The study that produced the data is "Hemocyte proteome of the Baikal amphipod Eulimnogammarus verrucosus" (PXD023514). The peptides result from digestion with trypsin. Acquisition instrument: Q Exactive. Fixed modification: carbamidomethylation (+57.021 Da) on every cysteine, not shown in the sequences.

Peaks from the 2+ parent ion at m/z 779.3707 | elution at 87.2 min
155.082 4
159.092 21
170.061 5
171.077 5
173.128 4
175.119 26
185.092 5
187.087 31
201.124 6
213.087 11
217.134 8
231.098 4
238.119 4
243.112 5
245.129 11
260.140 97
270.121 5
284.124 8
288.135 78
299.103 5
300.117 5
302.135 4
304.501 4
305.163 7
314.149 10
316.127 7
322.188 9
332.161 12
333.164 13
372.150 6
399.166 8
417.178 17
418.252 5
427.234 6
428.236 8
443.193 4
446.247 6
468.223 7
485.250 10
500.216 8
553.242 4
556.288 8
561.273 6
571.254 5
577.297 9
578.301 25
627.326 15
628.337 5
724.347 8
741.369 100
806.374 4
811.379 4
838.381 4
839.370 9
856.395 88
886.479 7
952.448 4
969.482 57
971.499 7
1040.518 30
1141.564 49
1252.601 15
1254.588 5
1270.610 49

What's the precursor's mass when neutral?
By the relation M = (m/z − 1.00728) × 2, M is 1556.727 Da.

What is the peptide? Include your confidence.
TWETAIN(+0.98)NAAYFR - confident, 98%

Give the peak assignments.
159.092 is immonium W, 175.119 is y1, 213.087 is int. ET-H2O, 231.098 is int. ET, 260.140 is a2, 270.121 is b2-H2O, 284.124 is int. ETA-H2O, 288.135 is b2, 302.135 is int. ETA, 305.163 is y2-NH3, 316.127 is int. WE, 322.188 is y2, 372.150 is int. N(+0.98)NAA, 399.166 is b3-H2O, 417.178 is b3, 468.223 is y3-NH3, 485.250 is y3, 500.216 is b4-H2O, 556.288 is y4, 571.254 is b5-H2O, 627.326 is y5, 724.347 is y6-NH3, 741.369 is y6, 839.370 is y7-NH3, 856.395 is y7, 952.448 is y8-NH3, 969.482 is y8, 1040.518 is y9, 1141.564 is y10, 1252.601 is y11-H2O, 1270.610 is y11

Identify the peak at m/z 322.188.
m/z 322.188 is y2: the last 2 residues (FR), charge 1+.

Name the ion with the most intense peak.
Peak at m/z 741.369, assigned y6: the last 6 residues (NAAYFR), charge 1+.

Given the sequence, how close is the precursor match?
Theory gives m/z 779.3703; the error is then +0.6 ppm.

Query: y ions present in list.
y1, y2, y3, y4, y5, y6, y7, y8, y9, y10 and y11.